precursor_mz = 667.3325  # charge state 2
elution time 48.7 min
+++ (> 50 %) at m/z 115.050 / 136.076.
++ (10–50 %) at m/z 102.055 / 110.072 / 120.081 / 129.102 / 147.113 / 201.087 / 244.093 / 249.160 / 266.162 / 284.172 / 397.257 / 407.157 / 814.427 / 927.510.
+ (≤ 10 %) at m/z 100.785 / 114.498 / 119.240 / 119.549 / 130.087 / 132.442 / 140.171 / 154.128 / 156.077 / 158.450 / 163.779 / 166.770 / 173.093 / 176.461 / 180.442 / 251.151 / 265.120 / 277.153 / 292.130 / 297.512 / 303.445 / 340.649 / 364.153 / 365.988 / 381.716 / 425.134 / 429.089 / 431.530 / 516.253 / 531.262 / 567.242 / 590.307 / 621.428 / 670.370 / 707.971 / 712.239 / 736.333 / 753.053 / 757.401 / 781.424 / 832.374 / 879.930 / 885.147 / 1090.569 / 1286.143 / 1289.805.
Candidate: (+43.01)-AEYLGSC(+57.02)LLHK (99%)
Molecular formula: C58H92N16O18S
Calculated monoisotopic mass: 1332.6496 Da
Error: +0.6 ppm
Share of listed intensity explained: 68%
Protein's organism: Homo sapiens
Observed mass: 1332.650 Da
Peak annotations: 102.055: imm(E); 110.072: imm(H); 115.050: b1; 129.102: y1-H2O; 130.087: y1-NH3; 136.076: imm(Y); 147.113: y1; 244.093: b2; 249.160: internal YL-CO; 251.151: internal LH; 266.162: y2-H2O; 277.153: internal YL; 284.172: y2; 397.257: y3; 407.157: b3; 670.370: y5; 757.401: y6; 814.427: y7; 927.510: y8; 1090.569: y9

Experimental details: Sample species: Homo sapiens. Sample details: clinical group: histologically normal; time: adult; material: platelets; extract: basic reversed-phase peptide fractionation; method: basic reversed-phase fractionation, LTQ Orbitrap Velos; fraction: 25. Protease used: trypsin. Spectra were acquired by HCD fragmentation.